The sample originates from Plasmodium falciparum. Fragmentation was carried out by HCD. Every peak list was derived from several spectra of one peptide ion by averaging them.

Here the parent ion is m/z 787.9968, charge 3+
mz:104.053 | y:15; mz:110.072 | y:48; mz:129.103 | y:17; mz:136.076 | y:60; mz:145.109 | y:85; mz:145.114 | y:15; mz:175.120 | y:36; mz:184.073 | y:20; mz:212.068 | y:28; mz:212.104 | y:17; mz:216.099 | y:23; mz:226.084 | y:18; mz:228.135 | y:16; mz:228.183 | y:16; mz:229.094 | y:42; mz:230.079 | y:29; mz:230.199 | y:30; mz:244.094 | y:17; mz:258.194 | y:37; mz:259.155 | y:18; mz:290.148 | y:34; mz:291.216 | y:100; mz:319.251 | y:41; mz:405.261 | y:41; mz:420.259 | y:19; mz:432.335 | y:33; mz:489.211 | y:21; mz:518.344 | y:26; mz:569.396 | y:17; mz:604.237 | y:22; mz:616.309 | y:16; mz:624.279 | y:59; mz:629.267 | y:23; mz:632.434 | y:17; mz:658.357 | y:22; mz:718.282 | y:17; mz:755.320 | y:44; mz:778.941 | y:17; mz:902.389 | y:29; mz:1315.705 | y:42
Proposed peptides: {"(+144.10)-SYNDMFISSSNNNDHSDDR": "probable"}
Chemical formula: C92[13C]3H140N29[15N]O39S
Bonds covered: 6 of 18
Order not fixed by the main ion series: S1-D4, I7-D14, H15-D17
Annotation: 104.053 [Imm-M]; 110.072 [Imm-H]; 136.076 [Imm-Y]; 145.109 [cleaved tag]; 175.120 [y1]; 290.148 [y2]; 624.279 [b4]; 629.267 [y5]; 755.320 [b5]; 902.389 [b6]